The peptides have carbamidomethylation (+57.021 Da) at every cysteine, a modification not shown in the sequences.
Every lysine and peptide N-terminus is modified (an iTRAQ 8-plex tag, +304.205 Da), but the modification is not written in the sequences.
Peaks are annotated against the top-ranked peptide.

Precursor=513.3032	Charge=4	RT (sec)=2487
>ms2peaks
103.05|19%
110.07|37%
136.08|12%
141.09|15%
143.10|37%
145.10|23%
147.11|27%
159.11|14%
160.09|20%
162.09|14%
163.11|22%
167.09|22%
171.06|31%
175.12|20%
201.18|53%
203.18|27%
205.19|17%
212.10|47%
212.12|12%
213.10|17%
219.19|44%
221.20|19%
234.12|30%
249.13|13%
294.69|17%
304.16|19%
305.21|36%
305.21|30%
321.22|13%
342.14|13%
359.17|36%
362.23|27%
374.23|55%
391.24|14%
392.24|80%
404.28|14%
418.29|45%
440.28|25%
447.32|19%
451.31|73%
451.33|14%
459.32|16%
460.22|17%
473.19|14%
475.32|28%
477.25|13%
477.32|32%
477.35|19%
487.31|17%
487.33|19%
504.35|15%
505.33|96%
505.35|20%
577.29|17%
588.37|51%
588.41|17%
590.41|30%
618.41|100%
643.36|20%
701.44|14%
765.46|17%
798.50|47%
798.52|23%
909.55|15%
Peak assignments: 110.07 = imm. H; 294.69 = y2^2+; 305.21 = intact tag; 359.17 = internal FPN; 391.24 = y4-NH3^2+; 392.24 = b1; 451.31 = y1; 477.32 = a2; 487.31 = b2-H2O; 505.33 = b2; 588.37 = y2; 618.41 = b3; 643.36 = y8^2+; 798.52 = y4; 909.55 = y5-H2O
Sequences that fit:
1. SLIFPNFEPLHK (near certain)
Mods: only the fixed ones | Molecular formula: C84[13C]14H152N22[15N]2O23 | Theoretical neutral mass: 2049.1873 Da | Bonds covered: 7 of 11 | Observed mass: 2049.184 Da | Stretches of unproven order: P5-E8, P9-L10

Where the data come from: The specimen is from Mus musculus. Sample conditions: material: cultured fibroblast cells; time: 24 h treatment; medium: DMEM with 10% fetal bovine serum; mixed in run: normal NIH-3T3 and Ras-transformed NIH-3T3 cells treated with vehicle (DMSO), geldanamycin, PU-H71 or pochoxime A. Protein cleavage by trypsin. Instrument for these spectra: TripleTOF 5600.